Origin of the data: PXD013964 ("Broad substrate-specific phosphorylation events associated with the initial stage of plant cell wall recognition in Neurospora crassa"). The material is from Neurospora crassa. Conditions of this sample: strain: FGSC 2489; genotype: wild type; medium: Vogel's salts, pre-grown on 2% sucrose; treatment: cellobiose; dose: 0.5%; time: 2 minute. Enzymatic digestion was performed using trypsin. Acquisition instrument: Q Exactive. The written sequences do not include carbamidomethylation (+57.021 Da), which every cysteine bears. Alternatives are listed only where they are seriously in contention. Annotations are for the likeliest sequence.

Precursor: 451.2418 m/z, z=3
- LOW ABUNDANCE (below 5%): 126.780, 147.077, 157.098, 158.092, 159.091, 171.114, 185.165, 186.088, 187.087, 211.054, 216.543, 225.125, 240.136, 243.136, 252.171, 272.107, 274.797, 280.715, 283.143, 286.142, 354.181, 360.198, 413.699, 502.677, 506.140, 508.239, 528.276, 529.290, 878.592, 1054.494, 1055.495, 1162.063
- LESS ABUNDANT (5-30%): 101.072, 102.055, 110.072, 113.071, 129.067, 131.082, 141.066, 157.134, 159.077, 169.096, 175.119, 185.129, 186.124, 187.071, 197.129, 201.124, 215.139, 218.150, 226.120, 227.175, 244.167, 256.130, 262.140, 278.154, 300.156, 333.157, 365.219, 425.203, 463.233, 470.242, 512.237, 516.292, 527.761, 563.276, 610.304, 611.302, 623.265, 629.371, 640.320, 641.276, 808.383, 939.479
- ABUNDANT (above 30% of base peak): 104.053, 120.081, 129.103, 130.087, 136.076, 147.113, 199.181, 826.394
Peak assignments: 147.113 [y1 +K] | 262.140 [y2 +D] | 425.203 [y3 +Y] | 512.237 [y4 +S] | 641.276 [y5 +E] | 826.394 [y7 +GK] | 413.699 [y7^2] | 939.479 [y8 +L] | 470.242 [y8^2] | 1054.494 [y9 +D] | 527.761 [y9^2] | 563.276 [y10^2 +A] | 227.175 [b2 +LL] | 129.103 [y1-18] | 130.087 [y1-17] | 623.265 [y5-18] | 808.383 [y7-18] | 611.302 [y11-17^2] | 199.181 [a2] | 286.142 [internal DLG] | 300.156 [internal LAD] | 508.239 [internal KESY] | 102.055 [immonium E] | 136.076 [immonium Y] | 1055.495 [y9 13C]
Sequence: LLADLGKESYDK (99%)
Modifications: none; Chemical formula: C60H98N14O21; Precursor error: +0.4 ppm; Share of listed intensity explained: 47%; Species: Neurospora crassa; Neutral mass: 1350.704 Da; Stretches of unproven order: G6-K7